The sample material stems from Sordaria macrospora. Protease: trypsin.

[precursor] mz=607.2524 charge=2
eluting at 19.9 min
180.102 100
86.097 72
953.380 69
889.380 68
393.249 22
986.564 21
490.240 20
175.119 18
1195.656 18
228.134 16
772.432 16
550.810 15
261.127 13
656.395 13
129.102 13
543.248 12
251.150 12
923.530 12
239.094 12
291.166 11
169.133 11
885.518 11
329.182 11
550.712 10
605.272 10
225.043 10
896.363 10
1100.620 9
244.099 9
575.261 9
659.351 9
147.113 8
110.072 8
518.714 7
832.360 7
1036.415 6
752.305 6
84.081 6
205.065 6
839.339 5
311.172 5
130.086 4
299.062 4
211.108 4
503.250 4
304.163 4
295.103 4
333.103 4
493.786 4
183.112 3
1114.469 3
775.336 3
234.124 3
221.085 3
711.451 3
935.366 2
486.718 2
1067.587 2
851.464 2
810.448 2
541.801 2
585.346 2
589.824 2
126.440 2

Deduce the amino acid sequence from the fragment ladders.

Neutral precursor mass: 1212.490 Da, from m/z 607.2524 at charge 2+.

y ladder, starting at 19.018 for water plus a proton, read from the C-terminus:
y1 175.119: +156.101 = R
y2 304.163: +129.044 = E
y3 490.240: +186.077 = W
y4 605.272: +115.032 = D
y5 752.305: +147.033 = M(+15.99)
y6 839.339: +87.034 = S
y7 896.363: +57.024 = G
y8 953.380: +57.017 = G
Taking the last y ion from MH+ leaves 260.12 = possibly L/I + M(+15.99), or P + Y (order not shown)

Putting the steps together: [260.12]GGSM[Oxidation]DWER. This is not a full sequence.

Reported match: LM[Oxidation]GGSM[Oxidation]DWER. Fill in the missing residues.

260.12 = LM[Oxidation] (calculated 260.119)
The peptide's calculated mass is 1212.490 Da.

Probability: 99%
Interpreted peaks: 86.097: Imm-L/I; 175.119: y1; 261.127: b2; 304.163: y2; 311.172: b4-CH4SO; 490.240: y3; 518.714: y9-CH4SO++; 550.712: y9++; 605.272: y4; 752.305: y5; 775.336: y6-CH4SO; 832.360: y7-CH4SO; 839.339: y6; 889.380: y8-CH4SO; 896.363: y7; 935.366: y8-H2O; 953.380: y8; 1036.415: y9-CH4SO
Probably co-isolated: INTLIRPDGSK/2 at m/z 607.35, with 147.113: y1; 228.134: b2; 291.166: y3; 329.182: b3; 503.250: y5; 659.351: y6; 711.451: b6; 772.432: y7; 885.518: y8; 923.530: b8; 986.564: y9; 1067.587: b10